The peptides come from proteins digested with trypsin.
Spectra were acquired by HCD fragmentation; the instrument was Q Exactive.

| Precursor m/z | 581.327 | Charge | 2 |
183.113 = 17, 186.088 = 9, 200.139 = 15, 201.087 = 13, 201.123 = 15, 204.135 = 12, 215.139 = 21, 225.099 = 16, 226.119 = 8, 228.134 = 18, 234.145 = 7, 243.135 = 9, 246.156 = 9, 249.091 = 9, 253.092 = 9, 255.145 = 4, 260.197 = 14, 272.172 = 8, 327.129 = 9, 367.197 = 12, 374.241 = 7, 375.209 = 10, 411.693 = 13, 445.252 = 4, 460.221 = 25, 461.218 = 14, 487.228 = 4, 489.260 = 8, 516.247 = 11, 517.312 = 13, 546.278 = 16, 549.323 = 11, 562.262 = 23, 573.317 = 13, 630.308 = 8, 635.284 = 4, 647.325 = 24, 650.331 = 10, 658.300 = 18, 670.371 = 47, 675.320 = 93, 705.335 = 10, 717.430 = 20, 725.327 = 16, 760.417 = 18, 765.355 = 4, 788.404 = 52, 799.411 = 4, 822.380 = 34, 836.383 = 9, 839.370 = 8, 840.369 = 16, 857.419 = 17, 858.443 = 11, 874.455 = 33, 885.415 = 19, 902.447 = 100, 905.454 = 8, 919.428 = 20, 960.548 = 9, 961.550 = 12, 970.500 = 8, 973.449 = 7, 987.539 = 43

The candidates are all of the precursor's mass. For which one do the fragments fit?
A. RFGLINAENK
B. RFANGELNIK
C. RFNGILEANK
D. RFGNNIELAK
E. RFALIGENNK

Candidate B. Matched b and y ions per candidate: 0 for A, 7 for B, 0 for C, 0 for D and 1 for E.

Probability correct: 90%
Peak annotations: 260.197 -> y(2) | 374.241 -> y(3) | 489.260 -> b(4) | 546.278 -> b(5) | 675.320 -> b(6) | 788.404 -> b(7) | 902.447 -> b(8) | 658.300 -> b(6)-NH3 | 885.415 -> b(8)-NH3 | 647.325 -> a(6) | 874.455 -> a(8)